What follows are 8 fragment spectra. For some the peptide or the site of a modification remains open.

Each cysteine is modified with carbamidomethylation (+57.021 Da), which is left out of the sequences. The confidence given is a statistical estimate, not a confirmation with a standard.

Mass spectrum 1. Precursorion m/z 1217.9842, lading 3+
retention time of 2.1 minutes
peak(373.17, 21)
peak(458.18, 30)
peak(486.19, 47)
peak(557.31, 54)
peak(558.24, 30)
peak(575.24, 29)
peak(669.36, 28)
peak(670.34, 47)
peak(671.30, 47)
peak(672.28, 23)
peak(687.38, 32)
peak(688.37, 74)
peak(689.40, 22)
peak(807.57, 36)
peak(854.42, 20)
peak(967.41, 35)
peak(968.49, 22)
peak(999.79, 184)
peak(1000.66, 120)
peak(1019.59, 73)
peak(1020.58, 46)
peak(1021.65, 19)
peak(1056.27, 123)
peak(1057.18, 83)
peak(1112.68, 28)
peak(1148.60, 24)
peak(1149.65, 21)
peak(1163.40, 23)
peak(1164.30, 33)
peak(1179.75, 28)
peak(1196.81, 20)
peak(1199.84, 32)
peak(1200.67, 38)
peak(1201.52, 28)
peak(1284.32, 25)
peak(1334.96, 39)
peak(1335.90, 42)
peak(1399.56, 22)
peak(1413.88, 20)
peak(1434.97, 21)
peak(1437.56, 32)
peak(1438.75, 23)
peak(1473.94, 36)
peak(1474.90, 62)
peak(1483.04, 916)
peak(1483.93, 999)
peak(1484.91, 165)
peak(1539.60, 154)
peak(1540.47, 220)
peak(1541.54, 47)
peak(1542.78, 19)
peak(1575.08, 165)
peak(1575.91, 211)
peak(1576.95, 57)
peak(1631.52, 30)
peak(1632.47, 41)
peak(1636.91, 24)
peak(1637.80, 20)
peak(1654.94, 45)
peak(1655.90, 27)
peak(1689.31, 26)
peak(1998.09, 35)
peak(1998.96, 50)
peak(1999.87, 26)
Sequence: QFN[Deamidated]IALPAQTLETLIPHVQVTSTEPDLVSFLTK
Assignment confidence: tentative
Could also be: Q[Deamidated]FNIALPAQTLETLIPHVQVTSTEPDLVSFLTK - doubtful; QFNIALPAQ[Deamidated]TLETLIPHVQVTSTEPDLVSFLTK - doubtful
These differ only in where the modification sits.
Observed mass: 3650.931 Da
What each peak is for the first candidate: y7 807.57; y9 1019.59; y10 1148.60; y13 1437.56; y18 1998.09; y18²⁺ 999.79; y19²⁺ 1056.27; y20²⁺ 1112.68; y21²⁺ 1163.40; y23²⁺ 1284.32; y24²⁺ 1334.96; y27²⁺ 1483.04; y28²⁺ 1539.60; y29²⁺ 1575.08; y30²⁺ 1631.52; b5 575.24; b6 688.37; b15 1654.94; y27-H2O²⁺ 1473.94; b3-H2O 373.17; b4-H2O 486.19; b5-H2O 557.31; b6-H2O 670.34; b9-NH3 967.41; b15-H2O 1636.91; b6 M+1 689.40; b9-NH3 M+1 968.49; y9 M+1 1020.58; y10 M+1 1149.65; y13 M+1 1438.75; b15-H2O M+1 1637.80; b15 M+1 1655.90; y18 M+1 1998.96

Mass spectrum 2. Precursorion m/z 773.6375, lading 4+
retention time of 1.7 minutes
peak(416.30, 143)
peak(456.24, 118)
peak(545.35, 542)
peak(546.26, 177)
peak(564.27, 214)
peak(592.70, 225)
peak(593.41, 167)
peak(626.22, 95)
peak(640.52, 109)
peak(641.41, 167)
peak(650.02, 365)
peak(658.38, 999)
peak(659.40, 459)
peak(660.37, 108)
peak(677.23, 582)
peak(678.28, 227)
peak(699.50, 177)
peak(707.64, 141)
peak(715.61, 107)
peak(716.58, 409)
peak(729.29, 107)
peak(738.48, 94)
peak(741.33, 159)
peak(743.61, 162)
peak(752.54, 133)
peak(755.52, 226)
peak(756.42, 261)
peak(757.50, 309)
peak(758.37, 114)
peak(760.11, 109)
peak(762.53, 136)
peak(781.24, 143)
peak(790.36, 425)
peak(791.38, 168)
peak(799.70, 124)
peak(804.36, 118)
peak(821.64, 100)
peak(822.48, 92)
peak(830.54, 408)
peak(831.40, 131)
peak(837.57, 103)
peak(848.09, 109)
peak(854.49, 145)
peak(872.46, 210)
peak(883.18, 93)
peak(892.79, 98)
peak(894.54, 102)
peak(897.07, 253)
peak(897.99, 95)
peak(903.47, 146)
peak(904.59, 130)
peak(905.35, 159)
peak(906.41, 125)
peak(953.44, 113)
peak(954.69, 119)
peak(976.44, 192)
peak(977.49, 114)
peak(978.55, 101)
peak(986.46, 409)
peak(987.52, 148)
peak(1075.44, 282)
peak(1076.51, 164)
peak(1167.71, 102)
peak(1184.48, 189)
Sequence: N[Deamidated]GDYLILDAVNNQVYVNPTNDVIEQLR selected as M+1
Assignment confidence: fairly confident
Mods: deamidation on N1
Chemical formula: C135H212N36O47
Observed mass: 3090.521 Da (M+1 peak)
Order not fixed by the main ion series: N1-L5, P18-T19, Q25-R27
What each peak is: y3 416.30; y4 545.35; y5 658.38; y6 757.50; y7 872.46; y8 986.46; y10 1184.48; y11²⁺ 650.02; y12²⁺ 699.50; y13²⁺ 781.24; y14²⁺ 830.54; y15²⁺ 894.54; b5 564.27; b6 677.23; b7 790.36; b8 905.35; b9 976.44; b10 1075.44; b13²⁺ 716.58; b16²⁺ 897.07; y7-H2O 854.49; y4 M+1 546.26; y5 M+1 659.40; b6 M+1 678.28; y6 M+1 758.37; b7 M+1 791.38; b9 M+1 977.49; y8 M+1 987.52; b10 M+1 1076.51

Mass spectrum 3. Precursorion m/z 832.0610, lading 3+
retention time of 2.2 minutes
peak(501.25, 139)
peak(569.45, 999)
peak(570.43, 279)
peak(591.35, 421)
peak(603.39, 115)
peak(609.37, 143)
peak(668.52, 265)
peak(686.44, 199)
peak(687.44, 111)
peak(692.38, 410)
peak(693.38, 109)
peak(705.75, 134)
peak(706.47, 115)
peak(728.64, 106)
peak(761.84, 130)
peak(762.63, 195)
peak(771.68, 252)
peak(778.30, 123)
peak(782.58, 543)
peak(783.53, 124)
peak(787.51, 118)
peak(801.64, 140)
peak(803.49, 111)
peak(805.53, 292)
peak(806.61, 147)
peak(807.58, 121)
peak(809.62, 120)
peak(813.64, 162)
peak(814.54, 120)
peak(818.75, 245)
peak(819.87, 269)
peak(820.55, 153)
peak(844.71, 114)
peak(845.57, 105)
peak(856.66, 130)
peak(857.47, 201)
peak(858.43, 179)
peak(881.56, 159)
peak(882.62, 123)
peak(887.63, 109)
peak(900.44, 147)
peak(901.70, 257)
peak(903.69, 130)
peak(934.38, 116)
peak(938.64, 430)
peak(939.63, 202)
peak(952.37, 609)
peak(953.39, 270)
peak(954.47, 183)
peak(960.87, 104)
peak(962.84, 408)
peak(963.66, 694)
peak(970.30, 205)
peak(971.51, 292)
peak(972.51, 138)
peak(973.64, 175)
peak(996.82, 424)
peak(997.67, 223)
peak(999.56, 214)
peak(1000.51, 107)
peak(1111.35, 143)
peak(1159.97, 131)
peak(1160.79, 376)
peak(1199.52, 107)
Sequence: WDEVGVDVVAEATGLFLTDETAR selected as M+1
Assignment confidence: doubtful
Observed mass: 2493.161 Da (M+1 peak)
What each peak is: y5 591.35; y6 692.38; y7 805.53; b8 900.44; b9 999.56; b15²⁺ 771.68; b17²⁺ 901.70; y7-H2O 787.51; a9 971.51; b6 or b13²⁺ 686.44; b18²⁺ or y8 952.37; y6 M+1 693.38; y7 M+1 806.61; b9 M+1 1000.51

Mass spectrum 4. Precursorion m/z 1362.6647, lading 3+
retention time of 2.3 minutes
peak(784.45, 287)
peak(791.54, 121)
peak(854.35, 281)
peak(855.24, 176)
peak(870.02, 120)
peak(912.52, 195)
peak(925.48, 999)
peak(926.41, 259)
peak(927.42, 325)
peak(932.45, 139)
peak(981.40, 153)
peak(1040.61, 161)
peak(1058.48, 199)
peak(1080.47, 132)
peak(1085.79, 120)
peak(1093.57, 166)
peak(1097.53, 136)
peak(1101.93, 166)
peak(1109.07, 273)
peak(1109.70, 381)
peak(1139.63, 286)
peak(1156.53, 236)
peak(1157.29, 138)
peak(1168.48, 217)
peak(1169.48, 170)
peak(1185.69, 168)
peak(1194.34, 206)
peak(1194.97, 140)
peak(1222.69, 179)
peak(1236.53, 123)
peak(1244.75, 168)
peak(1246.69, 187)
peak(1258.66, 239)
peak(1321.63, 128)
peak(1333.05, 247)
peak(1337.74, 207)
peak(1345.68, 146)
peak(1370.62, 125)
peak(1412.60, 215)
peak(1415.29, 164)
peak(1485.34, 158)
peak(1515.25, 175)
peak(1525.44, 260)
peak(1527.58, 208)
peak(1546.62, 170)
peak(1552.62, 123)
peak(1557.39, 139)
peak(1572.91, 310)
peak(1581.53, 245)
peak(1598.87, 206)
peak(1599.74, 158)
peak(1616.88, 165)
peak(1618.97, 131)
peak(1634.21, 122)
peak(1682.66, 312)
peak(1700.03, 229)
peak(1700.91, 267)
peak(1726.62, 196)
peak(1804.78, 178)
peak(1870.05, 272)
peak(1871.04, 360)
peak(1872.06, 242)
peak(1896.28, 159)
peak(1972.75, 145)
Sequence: LEALLNFQQVTLDLTGLDM[Oxidation]ASASLLDEATAAAEAM[Dioxidation]AMAK
Assignment confidence: doubtful
Could also be: LEALLNFQQVTLDLTGLDM[Oxidation]ASASLLDEATAAAEAMAM[Dioxidation]AK - doubtful
These differ only in where the modification sits.
Observed mass: 4084.972 Da
What each peak is for the first candidate: y8 854.35; y9 925.48; y11 1097.53; y12 1168.48; y14 1412.60; y22²⁺ 1109.07; y24²⁺ 1194.34; y25²⁺ 1244.75; y28²⁺ 1415.29; y30²⁺ 1515.25; b12 1370.62; b14 1598.87; b15 1700.03; b17 1870.05; b25²⁺ 1337.74; b30²⁺ 1581.53; b31²⁺ 1616.88; y11-NH3 1080.47; b7-NH3 784.45; b8-NH3 912.52; b10-NH3 1139.63; b10 or y23-H2O²⁺ 1156.53; y8 M+1 855.24; y9 M+1 926.41; y12 M+1 1169.48; b14 M+1 1599.74; b15 M+1 1700.91; b17 M+1 1871.04

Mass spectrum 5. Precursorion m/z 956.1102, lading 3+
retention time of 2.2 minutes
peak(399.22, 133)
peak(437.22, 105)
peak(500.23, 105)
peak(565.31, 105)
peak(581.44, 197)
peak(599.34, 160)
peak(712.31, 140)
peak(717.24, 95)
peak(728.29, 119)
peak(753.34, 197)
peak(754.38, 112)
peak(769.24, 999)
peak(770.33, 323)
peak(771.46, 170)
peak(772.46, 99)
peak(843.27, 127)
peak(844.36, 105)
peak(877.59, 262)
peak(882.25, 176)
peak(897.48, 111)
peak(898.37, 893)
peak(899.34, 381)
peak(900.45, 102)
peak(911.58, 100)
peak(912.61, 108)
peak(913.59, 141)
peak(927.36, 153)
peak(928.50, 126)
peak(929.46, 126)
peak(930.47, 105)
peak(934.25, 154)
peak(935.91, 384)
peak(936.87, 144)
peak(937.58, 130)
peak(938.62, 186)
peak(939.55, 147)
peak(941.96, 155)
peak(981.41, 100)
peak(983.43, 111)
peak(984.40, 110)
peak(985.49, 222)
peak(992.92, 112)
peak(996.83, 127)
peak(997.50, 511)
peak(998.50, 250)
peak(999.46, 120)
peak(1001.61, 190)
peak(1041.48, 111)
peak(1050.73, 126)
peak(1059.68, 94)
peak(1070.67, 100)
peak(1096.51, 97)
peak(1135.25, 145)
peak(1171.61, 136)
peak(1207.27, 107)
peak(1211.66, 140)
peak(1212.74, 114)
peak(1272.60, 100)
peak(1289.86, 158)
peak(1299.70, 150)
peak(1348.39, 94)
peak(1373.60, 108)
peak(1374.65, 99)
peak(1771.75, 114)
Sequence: EGVITVEDGTGLE[Methyl]DELDVVEGMQFDR
Assignment confidence: doubtful
Could also be: EGVITVEDGTGLEDE[Methyl]LDVVEGMQFDR - doubtful; EGVITVEDGTGLEDELD[Methyl]VVEGMQFDR - doubtful
These differ only in where the modification sits.
Observed mass: 2865.309 Da
What each peak is for the first candidate: y3 437.22; y4 565.31; y6 753.34; y7 882.25; y8 981.41; b4 399.22; b5 500.23; b6 599.34; b7 728.29; b8 843.27; b10 1001.61; b12 1171.61; b19²⁺ 992.92; b10-H2O 983.43; y6 M+1 754.38

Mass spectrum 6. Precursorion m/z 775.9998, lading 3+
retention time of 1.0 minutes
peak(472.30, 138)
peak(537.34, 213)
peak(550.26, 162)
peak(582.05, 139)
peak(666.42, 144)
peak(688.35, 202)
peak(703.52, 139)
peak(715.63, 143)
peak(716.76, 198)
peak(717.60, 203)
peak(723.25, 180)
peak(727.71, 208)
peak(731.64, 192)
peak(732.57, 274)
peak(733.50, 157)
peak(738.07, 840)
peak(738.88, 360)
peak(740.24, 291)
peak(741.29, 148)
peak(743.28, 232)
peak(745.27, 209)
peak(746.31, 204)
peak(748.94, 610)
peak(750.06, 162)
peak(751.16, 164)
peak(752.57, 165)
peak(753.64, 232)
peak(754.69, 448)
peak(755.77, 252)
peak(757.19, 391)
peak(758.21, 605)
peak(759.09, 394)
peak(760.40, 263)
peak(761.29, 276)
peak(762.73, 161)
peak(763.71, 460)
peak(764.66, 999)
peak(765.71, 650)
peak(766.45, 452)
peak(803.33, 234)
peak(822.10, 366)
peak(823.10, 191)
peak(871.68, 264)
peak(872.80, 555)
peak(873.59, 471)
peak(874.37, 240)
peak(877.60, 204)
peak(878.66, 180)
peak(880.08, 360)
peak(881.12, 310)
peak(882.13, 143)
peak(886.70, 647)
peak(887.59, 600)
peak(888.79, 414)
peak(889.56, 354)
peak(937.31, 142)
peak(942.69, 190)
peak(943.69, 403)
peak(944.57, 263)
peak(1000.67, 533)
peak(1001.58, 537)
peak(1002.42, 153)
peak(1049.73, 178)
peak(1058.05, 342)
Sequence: NPNDIELYM[Oxidation]FAQAN[Deamidated]SEHCR
Assignment confidence: leaning
Could also be: NPNDIELYM[Oxidation]FAQ[Deamidated]ANSEHCR - doubtful
These differ only in where the modification sits.
Observed mass: 2324.978 Da
What each peak is for the first candidate: y3 472.30; y5 688.35; y6 803.33; y14²⁺ 886.70; y15²⁺ 943.69; y17²⁺ 1058.05

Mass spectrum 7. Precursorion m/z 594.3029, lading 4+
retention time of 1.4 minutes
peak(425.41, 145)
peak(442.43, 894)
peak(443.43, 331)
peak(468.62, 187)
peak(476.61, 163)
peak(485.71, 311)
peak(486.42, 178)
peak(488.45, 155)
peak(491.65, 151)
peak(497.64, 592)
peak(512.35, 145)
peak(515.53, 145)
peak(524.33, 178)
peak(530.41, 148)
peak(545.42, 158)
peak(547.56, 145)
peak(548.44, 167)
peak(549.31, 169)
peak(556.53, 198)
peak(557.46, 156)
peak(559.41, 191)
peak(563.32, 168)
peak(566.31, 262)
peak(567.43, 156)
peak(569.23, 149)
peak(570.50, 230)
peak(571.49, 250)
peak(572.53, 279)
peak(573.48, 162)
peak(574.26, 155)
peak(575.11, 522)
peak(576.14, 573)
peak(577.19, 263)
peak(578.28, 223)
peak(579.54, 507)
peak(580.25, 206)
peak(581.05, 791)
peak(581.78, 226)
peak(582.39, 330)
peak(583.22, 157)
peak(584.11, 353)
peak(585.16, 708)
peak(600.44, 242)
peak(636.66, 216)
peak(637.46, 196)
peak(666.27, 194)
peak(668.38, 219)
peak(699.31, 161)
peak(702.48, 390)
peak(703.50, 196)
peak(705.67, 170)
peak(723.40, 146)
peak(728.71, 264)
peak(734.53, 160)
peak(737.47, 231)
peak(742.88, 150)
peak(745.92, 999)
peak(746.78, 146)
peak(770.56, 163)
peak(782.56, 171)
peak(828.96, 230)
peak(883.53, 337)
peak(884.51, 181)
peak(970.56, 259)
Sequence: GNDM[Oxidation]ISHLYQPMSPSVLNLIK selected as M+1
Assignment confidence: tentative
Could also be: GNDMISHLYQPM[Oxidation]SPSVLNLIK selected as M+1 - doubtful; GNDMISHLYQP[Oxidation]MSPSVLNLIK selected as M+1 - doubtful; GNDMISH[Oxidation]LYQPMSPSVLNLIK selected as M+1 - doubtful
These differ only in where the modification sits.
Observed mass: 2373.182 Da (M+1 peak)
What each peak is for the first candidate: y5 600.44; y6 699.31; y8 883.53; y15³⁺ 581.05; b9²⁺ 524.33; b12²⁺ 702.48; y5-H2O 582.39; y8²⁺ or b8²⁺ 442.43; y9 or y17²⁺ 970.56; y5-H2O M+1 583.22

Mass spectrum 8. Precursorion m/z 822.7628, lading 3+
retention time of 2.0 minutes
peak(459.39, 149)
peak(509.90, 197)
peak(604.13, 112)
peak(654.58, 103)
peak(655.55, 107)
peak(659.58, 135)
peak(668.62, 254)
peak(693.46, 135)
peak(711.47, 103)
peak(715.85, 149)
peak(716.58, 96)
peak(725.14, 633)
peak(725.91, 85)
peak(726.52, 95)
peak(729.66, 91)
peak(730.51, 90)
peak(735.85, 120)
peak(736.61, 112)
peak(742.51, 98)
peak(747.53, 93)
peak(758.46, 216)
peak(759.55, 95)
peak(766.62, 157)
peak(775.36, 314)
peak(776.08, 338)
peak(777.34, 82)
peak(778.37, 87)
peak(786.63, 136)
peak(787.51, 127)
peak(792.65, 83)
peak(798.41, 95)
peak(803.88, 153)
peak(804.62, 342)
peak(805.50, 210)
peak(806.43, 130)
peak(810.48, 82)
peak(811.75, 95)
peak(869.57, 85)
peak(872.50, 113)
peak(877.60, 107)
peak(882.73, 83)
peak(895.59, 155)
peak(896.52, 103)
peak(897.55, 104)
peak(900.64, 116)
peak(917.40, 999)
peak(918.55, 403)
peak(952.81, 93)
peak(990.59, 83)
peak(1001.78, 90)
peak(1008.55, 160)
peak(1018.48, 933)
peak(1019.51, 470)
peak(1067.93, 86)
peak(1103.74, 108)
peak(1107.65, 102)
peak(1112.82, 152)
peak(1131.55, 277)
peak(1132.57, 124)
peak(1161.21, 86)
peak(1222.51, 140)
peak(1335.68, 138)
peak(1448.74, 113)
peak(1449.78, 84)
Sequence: unknown
Observed mass: 2465.267 Da

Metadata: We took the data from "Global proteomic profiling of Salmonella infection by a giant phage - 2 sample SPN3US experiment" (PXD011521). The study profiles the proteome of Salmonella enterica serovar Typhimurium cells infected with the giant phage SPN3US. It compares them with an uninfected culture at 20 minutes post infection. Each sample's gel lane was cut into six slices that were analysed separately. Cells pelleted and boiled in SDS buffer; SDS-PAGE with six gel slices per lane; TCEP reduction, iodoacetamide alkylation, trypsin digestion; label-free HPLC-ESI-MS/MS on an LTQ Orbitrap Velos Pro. Protein digestion was performed with trypsin. Acquisition instrument: LTQ Orbitrap Velos. Fragment m/z values are accurate only to about 0.5.